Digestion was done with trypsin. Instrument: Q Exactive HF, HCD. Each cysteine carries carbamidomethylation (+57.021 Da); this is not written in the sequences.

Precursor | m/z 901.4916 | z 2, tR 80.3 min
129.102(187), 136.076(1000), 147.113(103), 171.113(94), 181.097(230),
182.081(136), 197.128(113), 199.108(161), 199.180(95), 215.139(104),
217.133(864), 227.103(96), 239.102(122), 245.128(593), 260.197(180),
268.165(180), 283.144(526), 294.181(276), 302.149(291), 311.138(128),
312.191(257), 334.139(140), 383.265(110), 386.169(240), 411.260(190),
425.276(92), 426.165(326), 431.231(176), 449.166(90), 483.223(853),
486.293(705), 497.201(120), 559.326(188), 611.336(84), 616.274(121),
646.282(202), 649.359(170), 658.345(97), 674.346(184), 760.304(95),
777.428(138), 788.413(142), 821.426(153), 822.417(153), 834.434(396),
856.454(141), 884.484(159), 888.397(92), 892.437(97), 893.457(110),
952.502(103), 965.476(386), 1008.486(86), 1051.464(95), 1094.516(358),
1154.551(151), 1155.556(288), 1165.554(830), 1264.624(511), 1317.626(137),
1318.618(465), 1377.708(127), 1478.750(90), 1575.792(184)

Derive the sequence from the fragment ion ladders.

The precursor is at m/z 901.4916, its charge is 2+, and its neutral mass is 1800.969 Da.

y series, read from the C-terminus, starting from water plus a proton (19.018):
y1 147.113: +128.095 = K
y2 260.197: +113.084 = L/I
y4 486.293: +226.096 = tentatively E + P, order unknown
y5 649.359: +163.066 = Y
y? 834.434: +185.075 = tentatively A + N, or G + Q, order unknown
y? 965.476: +131.042 = M
y? 1094.516: +129.040 = E
y? 1165.554: +71.038 = A
y? 1264.624: +99.070 = V
y? 1377.708: +113.084 = L/I
y? 1478.750: +101.042 = T
y? 1575.792: +97.042 = P
What remains between the final y ion and the whole peptide (MH+)? 226.18 = tentatively L/I + L/I

That gives <226.18>PTLVAEM<185.075>Y<226.096>LK; these steps do not settle the rest. I and L are not distinguished.

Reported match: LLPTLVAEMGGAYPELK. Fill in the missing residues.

226.18 Da is LL, whose residues add up to 226.168.
185.075 Da is GGA, whose residues add up to 185.080.
226.096 Da is PE, whose residues add up to 226.095.
Peptide mass: 1800.970 Da (calculated).

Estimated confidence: confident
Marked peaks: [(129.102, "y1-H2O"), (136.076, "immonium Y"), (147.113, "y1"), (199.180, "a2"), (260.197, "y2"), (294.181, "LPT-H2O internal"), (312.191, "LPT internal"), (411.260, "PTLV internal"), (425.276, "b4"), (486.293, "y4"), (611.336, "PTLVAE internal"), (649.359, "y5"), (788.413, "y15^2"), (834.434, "y8"), (965.476, "y9"), (1094.516, "y10"), (1165.554, "y11"), (1264.624, "y12"), (1377.708, "y13"), (1478.750, "y14"), (1575.792, "y15")]